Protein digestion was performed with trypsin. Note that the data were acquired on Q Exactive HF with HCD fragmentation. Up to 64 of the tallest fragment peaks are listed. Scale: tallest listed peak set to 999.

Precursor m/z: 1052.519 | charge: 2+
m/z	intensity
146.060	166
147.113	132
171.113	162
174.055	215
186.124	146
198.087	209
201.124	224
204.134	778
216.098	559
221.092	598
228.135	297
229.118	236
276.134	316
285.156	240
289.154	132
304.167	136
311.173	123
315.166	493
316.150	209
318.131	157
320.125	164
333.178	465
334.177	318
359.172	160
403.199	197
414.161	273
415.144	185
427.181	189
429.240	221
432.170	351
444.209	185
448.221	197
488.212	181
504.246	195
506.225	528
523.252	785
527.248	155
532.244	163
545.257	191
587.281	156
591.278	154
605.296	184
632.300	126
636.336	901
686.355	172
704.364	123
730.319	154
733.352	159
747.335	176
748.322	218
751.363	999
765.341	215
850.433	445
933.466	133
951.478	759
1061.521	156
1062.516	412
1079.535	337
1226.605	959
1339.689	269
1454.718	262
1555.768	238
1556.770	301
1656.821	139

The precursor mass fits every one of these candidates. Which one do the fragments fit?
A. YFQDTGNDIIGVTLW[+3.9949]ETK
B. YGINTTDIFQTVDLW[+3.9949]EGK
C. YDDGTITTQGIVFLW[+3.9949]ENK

YGINTTDIFQTVDLW[+3.9949]EGK, choice B. For the b and y ions, the match counts are 1 for A, 18 for B and 1 for C.

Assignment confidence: 90%
Peak annotations: 147.113: y1, 204.134: y2, 333.178: y3, 523.252: y4, 636.336: y5, 751.363: y6, 850.433: y7, 951.478: y8, 1079.535: y9, 1226.605: y10, 1339.689: y11, 1454.718: y12, 1555.768: y13, 1656.821: y14, 221.092: b2, 334.177: b3, 448.221: b4, 765.341: b7, 186.124: y2-H2O, 315.166: y3-H2O, 316.150: y3-NH3, 506.225: y4-NH3, 733.352: y6-H2O, 933.466: y8-H2O, 1061.521: y9-H2O, 1062.516: y9-NH3, 605.296: y10-NH3 2+, 532.244: b5-NH3, 632.300: b6-H2O, 747.335: b7-H2O, 748.322: b7-NH3, 171.113: internal-GI, 198.087: internal-NT-H2O, 201.124: internal-TV, 216.098: internal-NT, 228.135: internal-IN, 229.118: internal-DI, 276.134: internal-FQ, 285.156: internal-GIN, 304.167: internal-LW[+3.9949], 318.131: internal-TTD, 320.125: internal-W[+3.9949]E, 432.170: internal-NTTD, 444.209: internal-QTVD, 504.246: internal-DIFQ, 1556.770: y13 isotope